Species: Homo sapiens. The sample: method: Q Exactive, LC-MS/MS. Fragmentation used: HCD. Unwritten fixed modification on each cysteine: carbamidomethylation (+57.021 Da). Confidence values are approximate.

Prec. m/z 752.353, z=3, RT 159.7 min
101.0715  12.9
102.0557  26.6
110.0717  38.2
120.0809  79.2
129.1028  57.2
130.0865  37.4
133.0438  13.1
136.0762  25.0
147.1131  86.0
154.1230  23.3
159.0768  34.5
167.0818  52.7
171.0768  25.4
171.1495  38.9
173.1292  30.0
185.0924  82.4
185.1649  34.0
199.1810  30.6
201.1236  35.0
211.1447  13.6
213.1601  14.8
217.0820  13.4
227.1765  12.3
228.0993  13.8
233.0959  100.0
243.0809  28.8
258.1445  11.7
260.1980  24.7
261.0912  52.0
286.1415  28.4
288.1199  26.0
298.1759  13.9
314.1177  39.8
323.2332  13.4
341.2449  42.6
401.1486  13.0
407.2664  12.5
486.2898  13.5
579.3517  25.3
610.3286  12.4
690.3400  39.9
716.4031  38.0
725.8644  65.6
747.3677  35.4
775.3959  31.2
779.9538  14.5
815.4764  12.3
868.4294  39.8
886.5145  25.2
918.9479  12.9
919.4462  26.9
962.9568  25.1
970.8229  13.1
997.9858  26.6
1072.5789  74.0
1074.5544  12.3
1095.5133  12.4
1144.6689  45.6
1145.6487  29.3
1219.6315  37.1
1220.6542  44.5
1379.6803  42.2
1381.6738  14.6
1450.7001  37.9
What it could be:
  EMASTGEVACFGEGIHTAFLK (confidence 99%)
Taxon: Homo sapiens; Precursor neutral mass: 2254.037 Da
Ion assignments: y1 at 147.1131, y2 at 260.1980, y3 at 407.2664, y5 at 579.3517, y6 at 716.4031, y8 at 886.5145, y10 at 1072.5789, y11²⁺ at 610.3286, y12 at 1379.6803, y12²⁺ at 690.3400, y13²⁺ at 725.8644, y14²⁺ at 775.3959, y16²⁺ at 868.4294, y17²⁺ at 918.9479, y19²⁺ at 997.9858, b2 at 261.0912, y1-H2O at 129.1028, y1-NH3 at 130.0865, b2-H2O at 243.0809, b3-H2O at 314.1177, b4-H2O at 401.1486, a1 at 102.0557, a2 at 233.0959, int(AS) at 159.0768, int(GEV) at 286.1415, int(TGE) at 288.1199, imm(H) at 110.0717, imm(F) at 120.0809, imm(C(cam)) at 133.0438, y17²⁺ 13C at 919.4462